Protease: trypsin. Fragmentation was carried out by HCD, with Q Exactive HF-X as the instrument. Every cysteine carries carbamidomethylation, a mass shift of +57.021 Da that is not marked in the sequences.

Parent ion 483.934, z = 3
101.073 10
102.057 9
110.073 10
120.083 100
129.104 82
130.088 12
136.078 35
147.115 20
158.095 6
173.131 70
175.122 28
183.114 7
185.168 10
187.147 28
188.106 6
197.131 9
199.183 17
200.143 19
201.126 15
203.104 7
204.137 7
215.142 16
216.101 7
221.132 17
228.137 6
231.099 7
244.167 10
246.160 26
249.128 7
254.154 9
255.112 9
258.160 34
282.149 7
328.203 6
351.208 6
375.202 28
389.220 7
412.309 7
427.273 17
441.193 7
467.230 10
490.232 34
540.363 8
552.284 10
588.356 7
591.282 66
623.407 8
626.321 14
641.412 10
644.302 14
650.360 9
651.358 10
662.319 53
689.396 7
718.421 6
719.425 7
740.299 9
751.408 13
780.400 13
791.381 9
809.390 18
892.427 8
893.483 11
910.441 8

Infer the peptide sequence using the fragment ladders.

The precursor at m/z 483.934, charge 3+, has a neutral mass of 1448.780 Da.

The y ions, taken from the C-terminus, build up from water plus a proton (19.018):
y1 175.122: +156.104 = R
y2 246.160: +71.038 = A
y3 375.202: +129.042 = E
y4 490.232: +115.030 = D
y5 591.282: +101.050 = T
y6 662.319: +71.037 = A
y7 809.390: +147.071 = F
y8 910.441: +101.051 = T
From the final y ion to the full peptide (MH+): 539.35 = residues not identified by this step

b ladder (N-terminus first), start = proton (1.007):
b2 200.143: +199.136 = tentatively A + K, order unknown
b3 328.203: +128.060 = Q
b4 427.273: +99.070 = V
b5 540.363: +113.090 = L/I
b6 641.412: +101.049 = T

Partial sequence: (199.136 Da)QVLTFATDEAR. Leu and Ile weigh the same, so both are written L.

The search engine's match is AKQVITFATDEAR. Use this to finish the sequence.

AK weighs 199.132, for the gap of 199.136.
Total: 1448.762 Da calculated, 1448.780 Da from the precursor.

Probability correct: 0.99
Peaks accounted for: imm Q 101.073; imm E 102.057; imm F 120.083; y1-NH3+ 158.095; y1+ 175.122; b2-NH3+ 183.114; internal-IT-CO 187.147; y3++ 188.106; internal-IT-H2O 197.131; b2+ 200.143; internal-IT 215.142; internal-TF-CO 221.132; internal-QV 228.137; y2+ 246.160; internal-TF 249.128; b3+ 328.203; y3+ 375.202; b4+ 427.273; y4+ 490.232; b5+ 540.363; y5+ 591.282; b6+ 641.412; y6+ 662.319; y7-H2O+ 791.381; y7+ 809.390; y8-H2O+ 892.427; y8+ 910.441
Probably mixed in: SLDDKLEVYNQK (3+), giving y1+ 147.115; b2+ 201.126; y3+ 389.220; y4+ 552.284; y5+ 651.358; y6+ 780.400; y7+ 893.483